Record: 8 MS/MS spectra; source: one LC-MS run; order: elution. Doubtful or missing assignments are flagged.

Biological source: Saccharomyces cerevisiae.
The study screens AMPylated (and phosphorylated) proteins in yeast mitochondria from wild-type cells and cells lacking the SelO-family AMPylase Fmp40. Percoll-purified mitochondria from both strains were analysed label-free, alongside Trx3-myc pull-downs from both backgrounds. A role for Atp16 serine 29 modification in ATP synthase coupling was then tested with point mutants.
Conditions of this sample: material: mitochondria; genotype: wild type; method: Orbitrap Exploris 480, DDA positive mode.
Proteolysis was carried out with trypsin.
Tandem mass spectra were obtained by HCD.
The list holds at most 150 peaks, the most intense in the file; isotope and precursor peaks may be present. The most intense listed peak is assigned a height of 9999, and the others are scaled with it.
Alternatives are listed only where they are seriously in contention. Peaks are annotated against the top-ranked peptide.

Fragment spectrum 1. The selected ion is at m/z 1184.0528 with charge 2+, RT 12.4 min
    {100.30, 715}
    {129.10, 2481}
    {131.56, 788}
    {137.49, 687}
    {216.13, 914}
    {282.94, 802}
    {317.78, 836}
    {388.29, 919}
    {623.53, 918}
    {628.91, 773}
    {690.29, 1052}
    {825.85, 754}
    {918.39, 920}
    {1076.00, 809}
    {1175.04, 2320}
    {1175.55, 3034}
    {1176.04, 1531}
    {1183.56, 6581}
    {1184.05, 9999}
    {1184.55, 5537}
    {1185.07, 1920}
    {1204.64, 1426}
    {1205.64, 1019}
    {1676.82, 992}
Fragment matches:
129.10,y1-18
216.13,int(SK)
388.29,y3
690.29,b6
918.39,b8
1175.04,p-17(2+)
1175.55,p-17(2+) M+1
1204.64,y10
1205.64,y10 M+1
1676.82,y14
Rank 1: SEESKENNEDLTEEQSEIKK with an M+1 precursor (confidence 0.55)

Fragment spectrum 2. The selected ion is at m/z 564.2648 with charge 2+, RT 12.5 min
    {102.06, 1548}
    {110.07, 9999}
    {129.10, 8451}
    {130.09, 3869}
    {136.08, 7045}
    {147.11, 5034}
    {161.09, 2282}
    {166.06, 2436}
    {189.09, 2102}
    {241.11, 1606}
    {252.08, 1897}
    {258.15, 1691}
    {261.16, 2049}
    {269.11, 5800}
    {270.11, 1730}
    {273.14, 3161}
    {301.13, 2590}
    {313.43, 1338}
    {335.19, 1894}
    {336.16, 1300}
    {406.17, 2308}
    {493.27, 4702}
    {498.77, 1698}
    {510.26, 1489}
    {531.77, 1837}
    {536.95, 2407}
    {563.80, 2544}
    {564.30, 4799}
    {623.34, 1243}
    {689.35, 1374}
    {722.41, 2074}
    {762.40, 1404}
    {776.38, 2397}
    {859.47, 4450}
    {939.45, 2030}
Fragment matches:
102.06,E immonium
129.10,y1-18
130.09,y1-17
136.08,Y immonium
147.11,y1
161.09,a2
189.09,b2
261.16,y2
689.35,y6
776.38,y7
939.45,y8
Rank 1: TSYSEGELNK (confidence 0.99)
Molecular formula: C47H74N12O20
Intensity explained: 37%

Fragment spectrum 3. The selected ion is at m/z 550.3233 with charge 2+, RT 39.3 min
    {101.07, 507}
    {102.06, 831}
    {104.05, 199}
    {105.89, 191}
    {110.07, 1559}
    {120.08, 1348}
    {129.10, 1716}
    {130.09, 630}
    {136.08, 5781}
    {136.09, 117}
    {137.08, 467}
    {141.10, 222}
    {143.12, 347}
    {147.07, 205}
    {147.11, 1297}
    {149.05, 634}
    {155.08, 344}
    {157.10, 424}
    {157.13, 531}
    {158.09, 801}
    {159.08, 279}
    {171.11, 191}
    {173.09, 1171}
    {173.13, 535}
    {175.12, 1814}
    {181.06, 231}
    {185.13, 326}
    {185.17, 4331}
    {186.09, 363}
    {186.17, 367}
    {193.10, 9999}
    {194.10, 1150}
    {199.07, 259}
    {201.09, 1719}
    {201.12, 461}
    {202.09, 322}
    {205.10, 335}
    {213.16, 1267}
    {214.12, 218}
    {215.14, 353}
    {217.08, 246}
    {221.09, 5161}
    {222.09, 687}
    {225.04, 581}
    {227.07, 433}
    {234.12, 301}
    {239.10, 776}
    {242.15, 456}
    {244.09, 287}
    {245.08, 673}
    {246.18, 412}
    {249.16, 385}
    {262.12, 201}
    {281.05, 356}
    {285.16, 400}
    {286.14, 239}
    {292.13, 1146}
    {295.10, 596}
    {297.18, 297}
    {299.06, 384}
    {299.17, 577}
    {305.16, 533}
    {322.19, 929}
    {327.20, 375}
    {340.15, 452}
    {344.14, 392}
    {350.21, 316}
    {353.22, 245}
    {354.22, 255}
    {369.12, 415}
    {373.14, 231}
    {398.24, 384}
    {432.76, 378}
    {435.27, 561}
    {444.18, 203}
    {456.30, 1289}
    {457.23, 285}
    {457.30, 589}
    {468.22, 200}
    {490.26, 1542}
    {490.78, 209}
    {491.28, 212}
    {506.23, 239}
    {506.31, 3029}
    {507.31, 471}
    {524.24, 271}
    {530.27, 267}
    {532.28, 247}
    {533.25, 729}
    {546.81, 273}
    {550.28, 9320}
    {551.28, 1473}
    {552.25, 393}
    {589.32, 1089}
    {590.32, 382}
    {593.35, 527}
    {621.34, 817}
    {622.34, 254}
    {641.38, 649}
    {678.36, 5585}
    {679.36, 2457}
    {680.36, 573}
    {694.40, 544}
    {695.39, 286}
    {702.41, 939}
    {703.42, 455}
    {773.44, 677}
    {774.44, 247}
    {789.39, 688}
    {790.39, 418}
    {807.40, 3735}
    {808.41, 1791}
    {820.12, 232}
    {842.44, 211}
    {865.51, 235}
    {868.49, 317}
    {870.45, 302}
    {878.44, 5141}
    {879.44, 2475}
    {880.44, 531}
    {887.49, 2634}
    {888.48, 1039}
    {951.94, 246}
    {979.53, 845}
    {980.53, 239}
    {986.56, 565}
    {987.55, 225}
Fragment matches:
102.06,E immonium
129.10,y1-18
130.09,y1-17
147.11,y1
185.17,a2
186.17,a2 M+1
213.16,b2
246.18,y2
327.20,b3
398.24,b4
589.32,y5
590.32,y5 M+1
702.41,y6
703.42,y6 M+1
773.44,y7
774.44,y7 M+1
870.45,y8-17
887.49,y8
888.48,y8 M+1
986.56,y9
Rank 1: IVNALVDEVK (confidence 0.95)
Molecular formula: C49H86N12O16
Intensity explained: 16%

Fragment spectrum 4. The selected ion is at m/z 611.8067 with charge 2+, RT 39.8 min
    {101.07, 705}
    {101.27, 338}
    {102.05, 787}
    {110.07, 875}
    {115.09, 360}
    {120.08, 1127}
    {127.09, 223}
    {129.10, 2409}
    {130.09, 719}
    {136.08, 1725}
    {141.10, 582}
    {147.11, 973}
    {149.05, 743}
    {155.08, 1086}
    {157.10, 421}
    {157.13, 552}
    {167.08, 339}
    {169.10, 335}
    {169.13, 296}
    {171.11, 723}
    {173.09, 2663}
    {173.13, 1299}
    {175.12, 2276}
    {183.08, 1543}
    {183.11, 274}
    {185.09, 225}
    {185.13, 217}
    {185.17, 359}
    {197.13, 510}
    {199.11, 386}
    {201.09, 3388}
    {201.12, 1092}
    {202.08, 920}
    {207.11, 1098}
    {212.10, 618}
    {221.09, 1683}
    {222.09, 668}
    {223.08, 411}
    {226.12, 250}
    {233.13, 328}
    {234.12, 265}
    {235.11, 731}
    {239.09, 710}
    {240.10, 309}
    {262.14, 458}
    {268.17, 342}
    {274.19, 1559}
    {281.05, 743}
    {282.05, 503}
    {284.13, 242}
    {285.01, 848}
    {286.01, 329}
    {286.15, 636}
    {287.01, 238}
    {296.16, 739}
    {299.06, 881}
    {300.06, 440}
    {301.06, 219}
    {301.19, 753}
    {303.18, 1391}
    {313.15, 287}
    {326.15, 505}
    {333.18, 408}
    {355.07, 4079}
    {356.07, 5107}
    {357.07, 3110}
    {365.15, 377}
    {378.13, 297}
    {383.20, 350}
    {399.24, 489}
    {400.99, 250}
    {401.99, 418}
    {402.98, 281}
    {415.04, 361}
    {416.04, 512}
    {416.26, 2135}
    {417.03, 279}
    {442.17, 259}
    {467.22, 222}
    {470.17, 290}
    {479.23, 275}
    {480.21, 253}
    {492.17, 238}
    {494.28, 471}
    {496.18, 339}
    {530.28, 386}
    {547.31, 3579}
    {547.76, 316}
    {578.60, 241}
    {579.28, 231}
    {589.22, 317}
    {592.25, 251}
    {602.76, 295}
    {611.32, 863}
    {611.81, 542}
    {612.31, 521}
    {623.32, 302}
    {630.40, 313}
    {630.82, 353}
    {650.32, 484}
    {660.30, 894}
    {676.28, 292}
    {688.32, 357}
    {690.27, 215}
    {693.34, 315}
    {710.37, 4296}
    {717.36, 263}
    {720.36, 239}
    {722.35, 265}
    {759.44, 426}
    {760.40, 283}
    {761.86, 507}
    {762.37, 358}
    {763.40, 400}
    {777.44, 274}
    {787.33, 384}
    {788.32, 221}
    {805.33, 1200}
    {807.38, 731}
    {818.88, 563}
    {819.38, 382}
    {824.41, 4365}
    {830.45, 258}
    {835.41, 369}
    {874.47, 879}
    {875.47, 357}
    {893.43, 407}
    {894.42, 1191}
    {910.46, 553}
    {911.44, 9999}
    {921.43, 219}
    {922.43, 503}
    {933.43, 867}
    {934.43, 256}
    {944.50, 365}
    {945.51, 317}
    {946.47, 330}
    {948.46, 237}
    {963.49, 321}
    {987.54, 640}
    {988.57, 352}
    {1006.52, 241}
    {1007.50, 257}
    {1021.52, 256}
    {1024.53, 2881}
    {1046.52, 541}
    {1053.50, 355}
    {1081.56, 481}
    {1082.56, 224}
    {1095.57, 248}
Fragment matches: -
Rank 1: unidentified

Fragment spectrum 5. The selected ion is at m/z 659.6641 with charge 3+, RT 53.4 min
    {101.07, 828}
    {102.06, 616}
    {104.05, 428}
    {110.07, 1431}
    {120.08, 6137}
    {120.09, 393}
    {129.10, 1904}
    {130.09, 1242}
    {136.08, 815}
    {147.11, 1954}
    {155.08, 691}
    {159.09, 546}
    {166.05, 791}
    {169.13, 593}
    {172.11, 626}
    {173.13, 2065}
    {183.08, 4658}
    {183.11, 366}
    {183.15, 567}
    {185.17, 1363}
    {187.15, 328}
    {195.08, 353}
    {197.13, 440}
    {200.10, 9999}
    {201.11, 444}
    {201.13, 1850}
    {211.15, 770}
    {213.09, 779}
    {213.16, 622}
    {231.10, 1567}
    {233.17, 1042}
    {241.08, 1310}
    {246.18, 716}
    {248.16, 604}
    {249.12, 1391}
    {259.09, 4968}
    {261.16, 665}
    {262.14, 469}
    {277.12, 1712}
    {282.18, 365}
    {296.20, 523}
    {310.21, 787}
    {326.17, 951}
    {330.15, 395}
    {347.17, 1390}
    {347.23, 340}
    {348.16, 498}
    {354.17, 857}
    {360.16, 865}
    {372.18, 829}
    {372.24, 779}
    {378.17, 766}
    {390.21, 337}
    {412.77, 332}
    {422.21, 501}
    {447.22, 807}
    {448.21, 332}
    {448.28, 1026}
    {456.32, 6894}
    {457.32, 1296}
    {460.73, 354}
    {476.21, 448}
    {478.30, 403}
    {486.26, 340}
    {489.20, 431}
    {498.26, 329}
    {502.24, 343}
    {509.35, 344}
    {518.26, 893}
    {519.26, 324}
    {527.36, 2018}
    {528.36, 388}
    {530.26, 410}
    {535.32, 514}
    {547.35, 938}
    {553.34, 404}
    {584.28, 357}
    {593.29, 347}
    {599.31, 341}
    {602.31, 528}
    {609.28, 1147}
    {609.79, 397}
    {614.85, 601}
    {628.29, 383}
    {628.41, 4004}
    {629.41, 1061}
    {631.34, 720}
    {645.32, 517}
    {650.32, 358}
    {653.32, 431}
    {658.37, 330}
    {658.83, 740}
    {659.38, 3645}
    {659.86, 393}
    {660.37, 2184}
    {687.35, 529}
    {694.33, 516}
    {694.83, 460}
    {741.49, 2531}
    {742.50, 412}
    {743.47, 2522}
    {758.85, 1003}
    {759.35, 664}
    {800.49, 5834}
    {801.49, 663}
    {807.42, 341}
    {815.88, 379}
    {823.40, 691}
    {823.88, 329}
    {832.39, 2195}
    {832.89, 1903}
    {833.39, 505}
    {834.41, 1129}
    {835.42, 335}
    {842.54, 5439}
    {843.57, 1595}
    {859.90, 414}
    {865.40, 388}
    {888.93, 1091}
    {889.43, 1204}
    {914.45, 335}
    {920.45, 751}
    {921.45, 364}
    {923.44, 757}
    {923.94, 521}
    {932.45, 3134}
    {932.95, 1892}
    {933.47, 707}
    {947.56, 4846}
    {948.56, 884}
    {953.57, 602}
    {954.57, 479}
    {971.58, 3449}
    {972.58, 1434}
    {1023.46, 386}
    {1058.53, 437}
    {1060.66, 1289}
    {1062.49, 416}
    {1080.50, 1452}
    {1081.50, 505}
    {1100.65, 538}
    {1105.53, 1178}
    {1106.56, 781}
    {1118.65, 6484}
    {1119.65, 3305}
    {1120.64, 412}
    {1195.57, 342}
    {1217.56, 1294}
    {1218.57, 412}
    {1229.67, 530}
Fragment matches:
101.07,Q immonium
102.06,E immonium
110.07,H immonium
120.08,F immonium
129.10,y1-18
130.09,y1-17
147.11,y1
173.13,a2
183.11,b2-18
201.13,b2
262.14,y2
296.20,b3-18
330.15,int(FEA-18)
348.16,int(FEA)
390.21,y3
447.22,y4
476.21,int(PD[Cation:Na]IAG)
518.26,y5
519.26,y5 M+1
609.28,y12(2+)
609.79,y12(2+) M+1
631.34,y6
650.32,y13-17(2+)
694.33,y14(2+)
694.83,y14(2+) M+1
758.85,y15(2+)
759.35,y15(2+) M+1
823.40,y16-18(2+)
823.88,y16-17(2+)
832.39,y16(2+)
832.89,y16(2+) M+1
833.39,y16(2+) M+2
865.40,y8
888.93,y17(2+)
889.43,y17(2+) M+1
923.44,y18-18(2+)
923.94,y18-18(2+) M+1
932.45,y18(2+)
932.95,y18(2+) M+1
1023.46,y10
1062.49,y11-18
1080.50,y11
1081.50,y11 M+1
1217.56,y12
1218.57,y12 M+1
Rank 1: ISIFEAVHGSAPDIAGQDK plus a sodium ion in place of a proton (+21.982 Da), site not determined (confidence 0.90)

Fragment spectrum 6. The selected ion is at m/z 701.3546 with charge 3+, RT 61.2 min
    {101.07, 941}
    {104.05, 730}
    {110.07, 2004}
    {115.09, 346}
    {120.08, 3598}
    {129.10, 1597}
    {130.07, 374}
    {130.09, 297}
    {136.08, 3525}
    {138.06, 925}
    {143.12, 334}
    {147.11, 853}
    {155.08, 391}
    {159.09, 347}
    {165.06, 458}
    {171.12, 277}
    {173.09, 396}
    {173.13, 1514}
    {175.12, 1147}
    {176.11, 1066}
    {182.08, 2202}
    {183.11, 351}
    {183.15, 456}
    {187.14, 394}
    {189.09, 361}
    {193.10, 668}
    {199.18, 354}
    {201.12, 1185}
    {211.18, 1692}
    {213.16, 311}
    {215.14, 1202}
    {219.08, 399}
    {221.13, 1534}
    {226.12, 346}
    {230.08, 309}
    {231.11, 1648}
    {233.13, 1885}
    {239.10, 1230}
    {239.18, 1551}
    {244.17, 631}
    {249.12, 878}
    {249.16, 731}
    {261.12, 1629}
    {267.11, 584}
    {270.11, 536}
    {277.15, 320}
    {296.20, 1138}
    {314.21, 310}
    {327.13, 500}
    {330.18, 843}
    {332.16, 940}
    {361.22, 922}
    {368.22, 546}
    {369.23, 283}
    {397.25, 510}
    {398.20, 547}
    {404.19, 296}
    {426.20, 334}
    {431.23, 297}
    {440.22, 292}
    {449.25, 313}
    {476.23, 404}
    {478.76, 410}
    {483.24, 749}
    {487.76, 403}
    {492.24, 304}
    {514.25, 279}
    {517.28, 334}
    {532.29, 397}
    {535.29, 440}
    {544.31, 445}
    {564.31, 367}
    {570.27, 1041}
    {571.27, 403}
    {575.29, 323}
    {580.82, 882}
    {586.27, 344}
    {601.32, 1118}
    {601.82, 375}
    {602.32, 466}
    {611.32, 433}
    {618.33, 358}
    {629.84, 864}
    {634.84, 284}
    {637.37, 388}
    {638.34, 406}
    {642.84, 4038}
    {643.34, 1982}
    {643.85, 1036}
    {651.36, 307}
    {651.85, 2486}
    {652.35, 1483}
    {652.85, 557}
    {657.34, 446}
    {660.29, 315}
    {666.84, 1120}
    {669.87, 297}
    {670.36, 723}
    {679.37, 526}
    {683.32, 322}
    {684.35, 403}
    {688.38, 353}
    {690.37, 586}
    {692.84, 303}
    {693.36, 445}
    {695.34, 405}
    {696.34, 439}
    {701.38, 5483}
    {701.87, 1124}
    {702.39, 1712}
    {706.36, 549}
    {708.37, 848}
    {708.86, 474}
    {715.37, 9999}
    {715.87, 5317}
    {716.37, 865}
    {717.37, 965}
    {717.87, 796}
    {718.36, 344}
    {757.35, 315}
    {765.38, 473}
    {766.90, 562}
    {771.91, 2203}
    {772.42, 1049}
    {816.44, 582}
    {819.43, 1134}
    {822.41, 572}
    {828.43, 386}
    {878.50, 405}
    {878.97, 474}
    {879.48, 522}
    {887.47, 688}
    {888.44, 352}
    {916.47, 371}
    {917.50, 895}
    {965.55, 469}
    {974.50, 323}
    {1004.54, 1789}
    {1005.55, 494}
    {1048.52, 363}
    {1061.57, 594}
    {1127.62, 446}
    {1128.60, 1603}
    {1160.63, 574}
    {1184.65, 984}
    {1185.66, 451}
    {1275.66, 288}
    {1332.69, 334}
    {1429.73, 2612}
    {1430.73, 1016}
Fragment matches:
104.05,M immonium
110.07,H immonium
136.08,Y immonium
155.08,b2-18
173.09,b2
182.08,y1
239.10,y2
332.16,int(TMV)
431.23,int(VPYA)
478.76,b9-18(2+)
487.76,b9(2+)
535.29,b10-18(2+)
570.27,y5
571.27,y5 M+1
601.32,b12(2+)
601.82,b12(2+) M+1
642.84,b13-18(2+)
643.34,b13-18(2+) M+1
643.85,b13-18(2+) M+2
651.36,b6
651.85,b13(2+)
652.35,b13(2+) M+1
652.85,b13(2+) M+2
695.34,p-18(3+)
708.37,b14-18(2+)
708.86,b14-18(2+) M+1
717.37,b14(2+)
717.87,b14(2+) M+1
766.90,b15(2+)
887.47,b8
974.50,b9
Rank 1: TALHDLHVSLGGTMVPYAGY (confidence 0.90)
Molecular formula: C95H144N24O28S
Intensity explained: 24%

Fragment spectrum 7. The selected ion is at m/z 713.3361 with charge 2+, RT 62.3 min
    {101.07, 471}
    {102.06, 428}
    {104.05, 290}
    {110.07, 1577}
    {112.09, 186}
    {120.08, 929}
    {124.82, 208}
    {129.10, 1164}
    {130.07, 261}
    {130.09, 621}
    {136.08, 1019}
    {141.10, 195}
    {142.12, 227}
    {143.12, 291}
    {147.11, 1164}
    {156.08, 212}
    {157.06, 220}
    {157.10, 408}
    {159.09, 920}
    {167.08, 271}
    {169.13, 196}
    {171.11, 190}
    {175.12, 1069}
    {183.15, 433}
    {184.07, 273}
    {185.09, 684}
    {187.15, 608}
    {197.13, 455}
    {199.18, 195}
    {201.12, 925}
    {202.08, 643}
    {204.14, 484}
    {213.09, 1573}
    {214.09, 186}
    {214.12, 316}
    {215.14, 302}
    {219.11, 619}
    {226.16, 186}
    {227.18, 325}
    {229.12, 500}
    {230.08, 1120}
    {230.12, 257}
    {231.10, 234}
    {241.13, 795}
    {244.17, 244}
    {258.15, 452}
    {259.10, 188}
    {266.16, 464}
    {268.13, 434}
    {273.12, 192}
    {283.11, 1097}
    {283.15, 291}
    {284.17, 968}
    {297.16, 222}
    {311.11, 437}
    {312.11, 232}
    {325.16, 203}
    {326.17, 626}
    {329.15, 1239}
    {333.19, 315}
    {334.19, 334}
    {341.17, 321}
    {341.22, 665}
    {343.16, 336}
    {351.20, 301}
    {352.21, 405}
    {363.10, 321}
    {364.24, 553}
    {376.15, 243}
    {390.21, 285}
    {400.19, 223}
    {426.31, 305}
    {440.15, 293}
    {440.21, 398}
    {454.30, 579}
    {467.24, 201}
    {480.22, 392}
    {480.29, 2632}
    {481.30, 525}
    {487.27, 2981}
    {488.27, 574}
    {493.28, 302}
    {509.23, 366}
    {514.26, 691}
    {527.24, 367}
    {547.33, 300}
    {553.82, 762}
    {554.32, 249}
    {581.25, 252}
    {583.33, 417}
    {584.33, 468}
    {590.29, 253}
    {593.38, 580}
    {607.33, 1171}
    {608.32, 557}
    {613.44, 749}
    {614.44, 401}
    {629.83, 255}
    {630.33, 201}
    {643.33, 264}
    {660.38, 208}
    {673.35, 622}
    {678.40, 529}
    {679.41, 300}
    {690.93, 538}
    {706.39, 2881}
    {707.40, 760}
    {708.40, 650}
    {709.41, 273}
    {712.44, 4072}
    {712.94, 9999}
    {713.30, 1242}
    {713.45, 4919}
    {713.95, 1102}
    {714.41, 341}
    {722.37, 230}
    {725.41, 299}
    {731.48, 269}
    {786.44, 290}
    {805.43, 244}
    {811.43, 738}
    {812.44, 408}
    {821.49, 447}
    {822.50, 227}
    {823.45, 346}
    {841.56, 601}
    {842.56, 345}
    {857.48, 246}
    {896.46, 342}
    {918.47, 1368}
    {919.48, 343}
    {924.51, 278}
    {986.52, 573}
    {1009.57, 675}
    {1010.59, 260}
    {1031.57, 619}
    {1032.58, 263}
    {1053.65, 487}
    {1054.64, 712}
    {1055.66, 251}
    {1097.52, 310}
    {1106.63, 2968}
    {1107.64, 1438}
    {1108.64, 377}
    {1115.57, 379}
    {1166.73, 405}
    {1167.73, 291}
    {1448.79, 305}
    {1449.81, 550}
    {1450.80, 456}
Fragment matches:
102.06,E immonium
104.05,M immonium
129.10,y1-18
130.09,y1-17
136.08,Y immonium
147.11,y1
159.09,W immonium
283.11,a2
311.11,b2
333.19,y2
376.15,b3-64
390.21,y3
440.15,b3
487.27,y4
488.27,y4 M+1
673.35,y5
786.44,y6
857.48,y7
986.52,y8
1115.57,y9
Rank 1: M[Oxidation]YEEALWPGWK (confidence 0.99)
Molecular formula: C68H92N14O18S
Intensity explained: 14%

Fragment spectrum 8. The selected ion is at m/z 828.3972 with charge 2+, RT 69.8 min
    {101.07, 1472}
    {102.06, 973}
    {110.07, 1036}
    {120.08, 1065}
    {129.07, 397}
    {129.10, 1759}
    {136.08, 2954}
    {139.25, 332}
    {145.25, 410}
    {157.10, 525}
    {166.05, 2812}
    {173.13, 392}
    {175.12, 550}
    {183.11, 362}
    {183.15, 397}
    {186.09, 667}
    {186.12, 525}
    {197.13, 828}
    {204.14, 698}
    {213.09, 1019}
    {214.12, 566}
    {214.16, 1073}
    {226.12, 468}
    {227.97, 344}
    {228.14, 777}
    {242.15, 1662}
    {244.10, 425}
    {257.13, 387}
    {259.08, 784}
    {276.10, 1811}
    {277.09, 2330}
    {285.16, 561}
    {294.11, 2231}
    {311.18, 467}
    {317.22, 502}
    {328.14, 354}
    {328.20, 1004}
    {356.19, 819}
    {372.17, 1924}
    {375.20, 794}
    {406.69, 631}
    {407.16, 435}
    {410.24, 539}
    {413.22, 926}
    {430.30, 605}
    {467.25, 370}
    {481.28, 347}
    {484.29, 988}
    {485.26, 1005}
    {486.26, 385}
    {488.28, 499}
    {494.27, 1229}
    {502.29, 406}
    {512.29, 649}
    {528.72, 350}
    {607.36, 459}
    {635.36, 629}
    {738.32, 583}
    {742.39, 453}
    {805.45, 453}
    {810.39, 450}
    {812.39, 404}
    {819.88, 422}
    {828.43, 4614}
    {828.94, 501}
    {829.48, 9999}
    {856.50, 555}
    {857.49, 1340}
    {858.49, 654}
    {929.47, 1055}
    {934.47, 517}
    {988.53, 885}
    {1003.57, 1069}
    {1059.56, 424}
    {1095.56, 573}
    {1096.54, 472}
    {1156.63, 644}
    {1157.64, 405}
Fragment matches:
101.07,Q immonium
102.06,y1-64
129.10,a2
136.08,Y immonium
157.10,b2
166.05,y1
186.09,int(GAG)
228.14,b3
276.10,y2-18
277.09,y2-17
285.16,b4
294.11,y2
328.20,a5
356.19,b5
407.16,int(YDQ)
413.22,b6
484.29,a7
494.27,b7-18
512.29,b7
607.36,b8-18
819.88,p-17(2+)
Rank 1: GVAGAGVISMYDQLQM[Oxidation] (confidence 0.99)
Molecular formula: C70H114N18O24S2
Intensity explained: 34%